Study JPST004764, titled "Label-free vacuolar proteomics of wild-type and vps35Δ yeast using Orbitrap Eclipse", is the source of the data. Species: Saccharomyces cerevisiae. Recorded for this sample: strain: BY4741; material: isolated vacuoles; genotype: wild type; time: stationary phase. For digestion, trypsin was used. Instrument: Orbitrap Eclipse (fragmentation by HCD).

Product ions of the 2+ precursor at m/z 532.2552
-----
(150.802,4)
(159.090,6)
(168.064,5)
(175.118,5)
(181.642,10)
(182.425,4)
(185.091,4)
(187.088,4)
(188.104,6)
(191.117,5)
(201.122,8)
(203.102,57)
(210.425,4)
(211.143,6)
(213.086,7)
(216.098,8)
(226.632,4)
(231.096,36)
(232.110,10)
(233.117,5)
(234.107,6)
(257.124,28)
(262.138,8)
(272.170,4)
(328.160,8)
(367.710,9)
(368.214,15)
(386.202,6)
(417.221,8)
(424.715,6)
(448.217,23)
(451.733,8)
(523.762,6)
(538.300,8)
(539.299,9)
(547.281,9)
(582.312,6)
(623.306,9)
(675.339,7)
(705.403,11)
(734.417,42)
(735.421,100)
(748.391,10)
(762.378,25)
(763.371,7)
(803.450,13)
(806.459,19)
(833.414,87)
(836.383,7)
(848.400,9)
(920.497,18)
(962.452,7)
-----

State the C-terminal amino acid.
Lysine [K].

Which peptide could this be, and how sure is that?
- TEASQVWDK (99%)

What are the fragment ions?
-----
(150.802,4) unknown
(159.090,6) imm. W
(168.064,5) unknown
(175.118,5) unknown
(181.642,10) unknown
(182.425,4) unknown
(185.091,4) unknown
(187.088,4) unknown
(188.104,6) unknown
(191.117,5) unknown
(201.122,8) unknown
(203.102,57) a2
(210.425,4) unknown
(211.143,6) unknown
(213.086,7) b2-H2O
(216.098,8) unknown
(226.632,4) unknown
(231.096,36) b2
(232.110,10) unknown
(233.117,5) unknown
(234.107,6) unknown
(257.124,28) unknown
(262.138,8) y2
(272.170,4) unknown
(328.160,8) unknown
(367.710,9) unknown
(368.214,15) unknown
(386.202,6) internal-ASQV
(417.221,8) unknown
(424.715,6) unknown
(448.217,23) y3
(451.733,8) unknown
(523.762,6) unknown
(538.300,8) unknown
(539.299,9) unknown
(547.281,9) y4
(582.312,6) unknown
(623.306,9) unknown
(675.339,7) y5
(705.403,11) unknown
(734.417,42) unknown
(735.421,100) unknown
(748.391,10) unknown
(762.378,25) y6
(763.371,7) unknown
(803.450,13) unknown
(806.459,19) unknown
(833.414,87) y7
(836.383,7) unknown
(848.400,9) unknown
(920.497,18) unknown
(962.452,7) y8
-----

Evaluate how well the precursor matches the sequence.
The m/z calculates to 532.2564, so the error is -2.2 ppm.

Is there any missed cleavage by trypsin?
None were missed.

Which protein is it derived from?
Meiotic sister chromatid recombination protein 1 (MSC1, Q03104), residues 60 to 68.

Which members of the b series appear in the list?
b2.